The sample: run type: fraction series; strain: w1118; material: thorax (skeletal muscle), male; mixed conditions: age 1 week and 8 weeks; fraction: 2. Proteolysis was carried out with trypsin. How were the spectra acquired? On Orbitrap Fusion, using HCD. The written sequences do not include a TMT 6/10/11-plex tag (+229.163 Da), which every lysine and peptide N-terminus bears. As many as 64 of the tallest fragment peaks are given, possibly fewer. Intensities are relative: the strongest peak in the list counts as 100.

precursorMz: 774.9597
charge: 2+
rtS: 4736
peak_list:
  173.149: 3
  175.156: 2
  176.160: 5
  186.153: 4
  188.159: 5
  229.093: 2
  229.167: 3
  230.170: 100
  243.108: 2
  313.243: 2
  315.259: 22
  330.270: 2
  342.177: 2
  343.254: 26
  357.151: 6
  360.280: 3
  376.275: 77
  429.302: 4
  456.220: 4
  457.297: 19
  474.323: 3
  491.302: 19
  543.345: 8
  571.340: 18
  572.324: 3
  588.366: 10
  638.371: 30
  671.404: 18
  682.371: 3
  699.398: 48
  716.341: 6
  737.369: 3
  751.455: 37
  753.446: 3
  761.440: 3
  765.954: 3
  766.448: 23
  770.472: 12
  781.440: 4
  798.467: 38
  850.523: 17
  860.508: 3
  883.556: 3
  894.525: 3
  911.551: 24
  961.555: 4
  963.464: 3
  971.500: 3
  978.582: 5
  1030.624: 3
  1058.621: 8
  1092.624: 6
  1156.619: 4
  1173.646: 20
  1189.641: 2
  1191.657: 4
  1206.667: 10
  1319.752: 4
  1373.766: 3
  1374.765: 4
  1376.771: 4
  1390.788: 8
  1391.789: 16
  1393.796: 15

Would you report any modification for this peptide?
Modifications to report: none.

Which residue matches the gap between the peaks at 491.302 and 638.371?
The gap comes to 147.069. The residue that fits is phenylalanine (F), residue mass 147.068.

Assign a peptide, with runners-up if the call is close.
1. LNNQVLFDK: 0.99

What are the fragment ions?
229.093: int NN; 230.170: whole tag; 243.108: int NQ; 315.259: a1; 342.177: int NQV; 343.254: b1; 357.151: int NNQ; 376.275: y1; 429.302: a2; 456.220: int NNQV; 457.297: b2; 491.302: y2; 543.345: a3; 571.340: b3; 638.371: y3; 671.404: a4; 682.371: b4-17; 699.398: b4; 751.455: y4; 765.954: parent-18^2; 766.448: parent-17^2; 770.472: a5; 781.440: b5-17; 798.467: b5; 850.523: y5; 883.556: a6; 894.525: b6-17; 911.551: b6; 961.555: y6-17; 978.582: y6; 1030.624: a7; 1058.621: b7; 1092.624: y7; 1156.619: b8-17; 1173.646: b8; 1189.641: y8-17; 1206.667: y8

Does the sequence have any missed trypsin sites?
None.